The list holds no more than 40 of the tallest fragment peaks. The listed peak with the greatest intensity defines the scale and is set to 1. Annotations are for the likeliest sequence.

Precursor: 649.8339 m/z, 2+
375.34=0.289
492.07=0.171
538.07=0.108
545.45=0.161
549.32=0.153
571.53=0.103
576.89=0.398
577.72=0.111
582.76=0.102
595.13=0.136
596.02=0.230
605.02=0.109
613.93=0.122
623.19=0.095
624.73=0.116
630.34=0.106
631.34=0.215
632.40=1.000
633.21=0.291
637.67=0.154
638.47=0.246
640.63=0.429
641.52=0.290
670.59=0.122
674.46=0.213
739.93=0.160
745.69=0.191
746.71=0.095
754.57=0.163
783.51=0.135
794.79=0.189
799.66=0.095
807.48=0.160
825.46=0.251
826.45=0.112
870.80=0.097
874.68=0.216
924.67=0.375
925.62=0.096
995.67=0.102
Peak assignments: y3 375.34, y10^2+ 538.07, y5 545.45, prec-18^2+ 640.63, y6 674.46, b7 754.57, b8-18 807.48, b8 825.46, b8 13C 826.45, y8 874.68, b9 924.67, b9 13C 925.62, b10 995.67
Possible peptides:
1) [Gln->pyro-Glu]-QLTVEAEAVAER	very strong
Modifications: cyclisation to pyroglutamate on the N-terminus
Error: +1.4 ppm
Cleavages seen: 7 of 11
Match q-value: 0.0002
Order not shown by the fragments: Q1-L2, T3-V4, E5-A6, E11-R12

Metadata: The biological source of the sample is Selaginella moellendorffii. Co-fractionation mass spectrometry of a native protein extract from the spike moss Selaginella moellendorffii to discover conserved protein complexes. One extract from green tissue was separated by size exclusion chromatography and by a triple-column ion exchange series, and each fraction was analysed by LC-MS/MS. The sample: run type: fraction series; material: green tissue; extract: native protein extract, size exclusion chromatography; fraction: SEC fraction 06. Peptides were generated by digestion with trypsin. What were the spectra measured on? Orbitrap Fusion Lumos. Fragment tolerance: 0.5 m/z.